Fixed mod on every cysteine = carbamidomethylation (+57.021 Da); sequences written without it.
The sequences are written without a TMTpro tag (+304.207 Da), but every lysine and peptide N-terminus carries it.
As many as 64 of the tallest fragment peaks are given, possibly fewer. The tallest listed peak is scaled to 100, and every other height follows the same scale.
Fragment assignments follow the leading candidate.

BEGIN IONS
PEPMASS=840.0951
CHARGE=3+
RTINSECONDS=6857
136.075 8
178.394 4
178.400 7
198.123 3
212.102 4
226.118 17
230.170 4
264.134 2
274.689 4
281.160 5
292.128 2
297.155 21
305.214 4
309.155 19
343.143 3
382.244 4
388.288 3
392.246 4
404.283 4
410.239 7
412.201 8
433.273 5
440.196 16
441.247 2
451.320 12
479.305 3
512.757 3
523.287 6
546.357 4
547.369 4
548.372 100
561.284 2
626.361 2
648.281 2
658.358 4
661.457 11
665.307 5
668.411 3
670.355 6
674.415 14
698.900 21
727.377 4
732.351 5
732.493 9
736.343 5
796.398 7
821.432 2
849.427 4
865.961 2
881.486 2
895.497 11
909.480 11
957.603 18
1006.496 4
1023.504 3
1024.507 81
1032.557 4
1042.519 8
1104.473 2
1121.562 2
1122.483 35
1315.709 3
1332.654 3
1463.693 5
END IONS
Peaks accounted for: 198.123: internal PQ-CO | 212.102: internal PN | 226.118: internal PQ | 274.689: y(2) 2+ | 297.155: internal PQA | 305.214: whole tag | 309.155: internal PPN | 343.143: internal PNM | 392.246: b(1) | 410.239: internal PQAL | 440.196: internal PPNM | 451.320: y(1) | 479.305: y(6) 2+ | 523.287: b(2) | 548.372: y(2) | 661.457: y(3) | 665.307: internal PPNMPQ | 670.355: b(3) | 698.900: y(10) 2+ | 727.377: b(4) | 732.493: y(4) | 796.398: b(5)-H3PO4 | 909.480: b(6)-H3PO4 | 957.603: y(6) | 1024.507: b(7)-H3PO4 | 1104.473: b(7)-H2O | 1121.562: b(8)-H3PO4 | 1122.483: b(7) | 1332.654: b(10)-H3PO4 | 1463.693: b(11)-H3PO4
Best match: SMFGS[+79.9663]LDPPNMPQALPK, secure
Modifications: phosphorylation on S5; Precursor mass error: -0.9 ppm; Cleavages seen: 10 of 16; Taxon: Homo sapiens

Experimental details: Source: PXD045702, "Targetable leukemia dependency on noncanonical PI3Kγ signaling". This one is from Homo sapiens. Experimental condition: extract: phosphopeptide enrichment (Fe-NTA). Protein digestion was performed with trypsin. The fragmentation method was HCD, and the measurements were made on Orbitrap Fusion Lumos.